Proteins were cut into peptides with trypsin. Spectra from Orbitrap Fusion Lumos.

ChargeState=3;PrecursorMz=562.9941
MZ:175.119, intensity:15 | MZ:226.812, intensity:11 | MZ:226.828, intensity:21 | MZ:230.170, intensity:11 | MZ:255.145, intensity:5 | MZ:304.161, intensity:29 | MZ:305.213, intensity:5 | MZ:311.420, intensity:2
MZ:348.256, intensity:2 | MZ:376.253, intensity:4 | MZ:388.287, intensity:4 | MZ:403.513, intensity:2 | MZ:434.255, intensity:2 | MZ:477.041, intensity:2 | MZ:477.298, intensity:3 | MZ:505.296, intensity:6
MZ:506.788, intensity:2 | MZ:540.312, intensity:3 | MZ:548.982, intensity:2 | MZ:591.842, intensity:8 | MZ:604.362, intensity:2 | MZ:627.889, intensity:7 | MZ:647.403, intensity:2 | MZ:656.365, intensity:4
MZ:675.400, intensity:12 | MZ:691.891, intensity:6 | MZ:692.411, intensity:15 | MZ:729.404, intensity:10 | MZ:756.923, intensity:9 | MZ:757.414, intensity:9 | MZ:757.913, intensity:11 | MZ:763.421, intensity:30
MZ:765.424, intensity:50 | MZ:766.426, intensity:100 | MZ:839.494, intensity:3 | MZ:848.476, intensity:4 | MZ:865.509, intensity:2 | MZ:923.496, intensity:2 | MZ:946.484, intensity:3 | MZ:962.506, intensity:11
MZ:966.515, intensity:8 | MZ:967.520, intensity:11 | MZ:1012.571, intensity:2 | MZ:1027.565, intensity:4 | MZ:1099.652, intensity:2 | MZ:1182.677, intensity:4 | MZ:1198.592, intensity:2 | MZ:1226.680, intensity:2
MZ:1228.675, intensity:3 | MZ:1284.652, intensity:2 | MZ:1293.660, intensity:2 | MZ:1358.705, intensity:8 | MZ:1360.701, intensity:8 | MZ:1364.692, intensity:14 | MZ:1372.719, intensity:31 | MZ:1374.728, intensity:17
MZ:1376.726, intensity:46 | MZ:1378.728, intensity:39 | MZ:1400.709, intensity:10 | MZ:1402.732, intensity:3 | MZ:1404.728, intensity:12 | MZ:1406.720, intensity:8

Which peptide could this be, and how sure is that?
(+304.21)-AEGLFK(+304.21)EER
Estimated probability: 99%

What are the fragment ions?
| m/z | ion |
|---|---|
| 304.16 | y2 |
| 175.12 | y1 |
| 692.41 | b7^2 |
| 675.40 | b4 |
| 756.92 | b8^2 |
| 591.84 | y7^2 |
| 627.89 | b6^2 |
| 505.30 | b2 |
| 305.21 | cleaved tag |
| 376.25 | b1 |
| 848.48 | y4-NH3 |
| 1182.68 | y7 |
| 656.37 | y8^2 |
| 477.30 | a2 |
| 865.51 | y4 |
| 1012.57 | y5 |
| 348.26 | a1 |
| 506.79 | y5^2 |
| 647.40 | a4 |